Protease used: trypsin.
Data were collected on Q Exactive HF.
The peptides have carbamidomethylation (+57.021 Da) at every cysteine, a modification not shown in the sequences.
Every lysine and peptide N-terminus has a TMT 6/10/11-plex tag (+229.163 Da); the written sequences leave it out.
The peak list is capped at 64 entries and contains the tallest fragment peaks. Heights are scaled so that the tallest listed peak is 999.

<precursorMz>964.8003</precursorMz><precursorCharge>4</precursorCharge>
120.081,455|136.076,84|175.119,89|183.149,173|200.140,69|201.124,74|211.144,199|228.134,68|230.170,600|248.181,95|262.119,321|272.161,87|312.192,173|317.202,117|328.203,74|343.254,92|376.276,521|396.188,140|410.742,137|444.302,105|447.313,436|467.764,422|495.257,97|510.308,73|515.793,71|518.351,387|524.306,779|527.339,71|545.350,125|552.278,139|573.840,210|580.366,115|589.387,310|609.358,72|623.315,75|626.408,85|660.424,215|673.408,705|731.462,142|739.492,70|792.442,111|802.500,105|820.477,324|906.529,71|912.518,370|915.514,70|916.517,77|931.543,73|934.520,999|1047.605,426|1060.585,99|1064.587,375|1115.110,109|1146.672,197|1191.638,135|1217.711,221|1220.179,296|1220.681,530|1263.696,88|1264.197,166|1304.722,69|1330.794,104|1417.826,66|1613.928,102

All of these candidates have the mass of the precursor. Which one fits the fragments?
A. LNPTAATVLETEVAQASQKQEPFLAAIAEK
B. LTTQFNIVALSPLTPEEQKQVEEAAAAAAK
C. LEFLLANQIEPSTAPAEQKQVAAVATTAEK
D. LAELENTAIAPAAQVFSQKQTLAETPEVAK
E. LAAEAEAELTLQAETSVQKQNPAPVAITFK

LTTQFNIVALSPLTPEEQKQVEEAAAAAAK (B). b and y ions matched in the spectrum: 2 for A, 24 for B, 3 for C, 3 for D and 2 for E.

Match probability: 99%
Labelled peaks: 376.276 y1; 447.313 y2; 518.351 y3; 589.387 y4; 660.424 y5; 731.462 y6; 802.500 y7; 931.543 y8; 1060.585 y9; 1064.587 y16++; 1115.110 y17++; 1220.179 y19++; 1263.696 y20++; 343.254 b1; 444.302 b2; 545.350 b3; 673.408 b4; 820.477 b5; 934.520 b6; 1047.605 b7; 1146.672 b8; 1217.711 b9; 1330.794 b10; 1417.826 b11; 527.339 b3-H2O; 916.517 b6-H2O; 906.529 a6; 183.149 int PL-CO; 200.140 int NI-CO; 201.124 int LS; 211.144 int PL; 228.134 int NI; 262.119 int FN; 272.161 int ALS; 312.192 int PLT; 120.081 imm. F; 230.170 tag ion; 1220.681 y19++ M+1; 1264.197 y20++ M+1